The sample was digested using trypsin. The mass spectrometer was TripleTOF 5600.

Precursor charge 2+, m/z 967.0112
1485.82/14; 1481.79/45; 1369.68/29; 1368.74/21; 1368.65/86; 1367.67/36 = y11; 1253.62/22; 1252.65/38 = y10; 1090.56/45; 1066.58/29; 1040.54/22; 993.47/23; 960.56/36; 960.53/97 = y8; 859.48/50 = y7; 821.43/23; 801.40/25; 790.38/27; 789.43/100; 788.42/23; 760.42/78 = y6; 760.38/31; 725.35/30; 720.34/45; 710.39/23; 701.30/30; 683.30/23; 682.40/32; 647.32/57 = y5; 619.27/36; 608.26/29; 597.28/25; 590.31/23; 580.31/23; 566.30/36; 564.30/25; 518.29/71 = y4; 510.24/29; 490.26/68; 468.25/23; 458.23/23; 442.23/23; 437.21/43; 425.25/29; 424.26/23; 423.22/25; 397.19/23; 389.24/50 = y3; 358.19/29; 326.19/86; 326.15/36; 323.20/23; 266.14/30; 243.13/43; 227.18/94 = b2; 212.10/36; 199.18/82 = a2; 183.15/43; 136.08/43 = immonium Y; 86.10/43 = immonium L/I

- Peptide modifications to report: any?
  No modification to report.

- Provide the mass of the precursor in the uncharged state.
  M = (m/z − 1.00728) × 2 = 1932.008 Da.

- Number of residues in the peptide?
  It contains 16 residues.

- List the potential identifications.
  LLEPLDYETVIEELEK
Confidence in the match: confident

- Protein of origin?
  Dedicator of cytokinesis protein 10 (DOCK10, Q96BY6), residues 47 to 62.

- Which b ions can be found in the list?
  b2.